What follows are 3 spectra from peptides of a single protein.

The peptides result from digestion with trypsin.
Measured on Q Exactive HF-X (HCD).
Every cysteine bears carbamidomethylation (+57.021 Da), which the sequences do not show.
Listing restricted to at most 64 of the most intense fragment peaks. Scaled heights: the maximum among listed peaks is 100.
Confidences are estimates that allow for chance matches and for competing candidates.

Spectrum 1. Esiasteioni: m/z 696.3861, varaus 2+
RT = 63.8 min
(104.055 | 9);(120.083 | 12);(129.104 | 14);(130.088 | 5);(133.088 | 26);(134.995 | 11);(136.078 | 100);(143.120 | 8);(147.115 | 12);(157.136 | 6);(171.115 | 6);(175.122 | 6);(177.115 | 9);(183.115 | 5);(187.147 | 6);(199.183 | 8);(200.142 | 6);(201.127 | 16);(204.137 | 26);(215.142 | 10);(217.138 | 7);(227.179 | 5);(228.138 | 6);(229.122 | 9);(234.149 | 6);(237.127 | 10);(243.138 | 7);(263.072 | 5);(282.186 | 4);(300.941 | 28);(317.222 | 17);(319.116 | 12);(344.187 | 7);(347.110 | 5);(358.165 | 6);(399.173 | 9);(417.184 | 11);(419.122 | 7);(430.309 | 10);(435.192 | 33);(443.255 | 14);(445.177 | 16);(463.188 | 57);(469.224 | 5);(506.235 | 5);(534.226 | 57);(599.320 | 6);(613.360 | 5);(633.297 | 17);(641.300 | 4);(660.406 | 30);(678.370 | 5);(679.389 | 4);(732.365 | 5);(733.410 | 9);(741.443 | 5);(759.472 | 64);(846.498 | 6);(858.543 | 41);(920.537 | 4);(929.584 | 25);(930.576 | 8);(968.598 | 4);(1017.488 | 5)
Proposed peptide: (-17.03)-QSTYAVVTELIGK
Confidence in the match: 99%
Annotated peaks:
129.104  y1-H2O
130.088  y1-NH3
136.078  imm. Y
143.120  int AV-CO
147.115  y1
171.115  int AV
183.115  int VT-H2O
199.183  int LI-CO
201.127  int VT
204.137  y2
215.142  int EL-CO
227.179  int LI
243.138  int EL
317.222  y3
344.187  int TEL
430.309  y4
435.192  a4
443.255  int VTEL
445.177  b4-H2O
463.188  b4
506.235  a5
534.226  b5
633.297  b6
660.406  y6
732.365  b7
759.472  y7
858.543  y8
929.584  y9

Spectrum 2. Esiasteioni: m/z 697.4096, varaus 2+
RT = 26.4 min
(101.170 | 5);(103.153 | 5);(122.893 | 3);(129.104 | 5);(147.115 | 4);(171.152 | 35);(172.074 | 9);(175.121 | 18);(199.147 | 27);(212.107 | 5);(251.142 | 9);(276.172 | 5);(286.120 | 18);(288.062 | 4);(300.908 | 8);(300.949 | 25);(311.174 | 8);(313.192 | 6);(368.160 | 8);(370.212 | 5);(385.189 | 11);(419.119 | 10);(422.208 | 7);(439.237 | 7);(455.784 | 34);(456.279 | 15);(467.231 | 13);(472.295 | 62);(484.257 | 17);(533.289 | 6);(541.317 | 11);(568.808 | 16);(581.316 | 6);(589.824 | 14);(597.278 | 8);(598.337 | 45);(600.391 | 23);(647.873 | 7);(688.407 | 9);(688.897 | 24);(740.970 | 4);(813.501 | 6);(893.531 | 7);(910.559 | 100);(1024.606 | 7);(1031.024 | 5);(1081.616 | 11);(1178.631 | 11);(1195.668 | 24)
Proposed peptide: VVNGNPNVKPVTR
Confidence in the match: 99%
Annotated peaks:
171.152  a2
172.074  int NG
175.121  y1
199.147  b2
212.107  int NP
276.172  y2
286.120  int NGN
311.174  int PNV
313.192  b3
370.212  b4
385.189  int VNGN
455.784  y8²⁺
467.231  b5-NH3
472.295  y4
484.257  b5
541.317  y10²⁺
581.316  b6
589.824  y11-NH3²⁺
598.337  y11²⁺
600.391  y5
647.873  y12²⁺
688.407  parent-H2O²⁺
688.897  parent-NH3²⁺
813.501  y7
893.531  y8-NH3
910.559  y8
1024.606  y9
1081.616  y10
1178.631  y11-NH3
1195.668  y11

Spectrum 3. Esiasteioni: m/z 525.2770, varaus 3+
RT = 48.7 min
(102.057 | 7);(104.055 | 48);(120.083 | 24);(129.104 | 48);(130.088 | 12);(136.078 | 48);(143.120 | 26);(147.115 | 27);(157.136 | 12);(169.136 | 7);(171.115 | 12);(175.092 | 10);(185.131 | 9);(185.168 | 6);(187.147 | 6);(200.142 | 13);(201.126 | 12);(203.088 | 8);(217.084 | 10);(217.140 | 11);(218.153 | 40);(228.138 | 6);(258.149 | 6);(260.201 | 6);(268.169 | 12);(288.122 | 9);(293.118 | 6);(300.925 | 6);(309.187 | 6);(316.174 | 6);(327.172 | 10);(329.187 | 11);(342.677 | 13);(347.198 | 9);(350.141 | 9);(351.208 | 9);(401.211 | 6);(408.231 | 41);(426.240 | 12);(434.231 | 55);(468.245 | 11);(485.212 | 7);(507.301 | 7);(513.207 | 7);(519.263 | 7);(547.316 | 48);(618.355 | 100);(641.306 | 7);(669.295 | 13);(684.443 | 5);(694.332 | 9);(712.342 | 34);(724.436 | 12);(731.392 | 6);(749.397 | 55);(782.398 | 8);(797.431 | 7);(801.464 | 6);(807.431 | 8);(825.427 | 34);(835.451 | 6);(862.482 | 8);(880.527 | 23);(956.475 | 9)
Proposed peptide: AKYEGYLMALSEAK
Confidence in the match: 99%
Annotated peaks:
102.057  imm. E
104.055  imm. M
129.104  y1-H2O
130.088  y1-NH3
136.078  imm. Y
147.115  y1
157.136  int AL-CO
175.092  int MA-CO
185.131  int AL
200.142  b2
201.126  y2-NH3
203.088  int MA
217.084  int SE
218.153  y2
288.122  int SEA
293.118  int YE
316.174  int LMA
329.187  y3-H2O
347.198  y3
350.141  int YEG
401.211  int ALSE
434.231  y4
513.207  int YEGY
547.316  y5
618.355  y6
694.332  b6-H2O
712.342  b6
731.392  y7-H2O
749.397  y7
797.431  a7
825.427  b7
862.482  y8
956.475  b8

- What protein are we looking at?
  Catabolite control protein A (ccpA, A0A1D2KYW2, Brochothrix thermosphacta).

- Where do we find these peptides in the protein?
  VVNGNPNVKPVTR (22-34), QSTYAVVTELIGK (163-175), AKYEGYLMALSEAK (194-207).

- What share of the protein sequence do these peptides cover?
  40 of 332 residues covered (12%).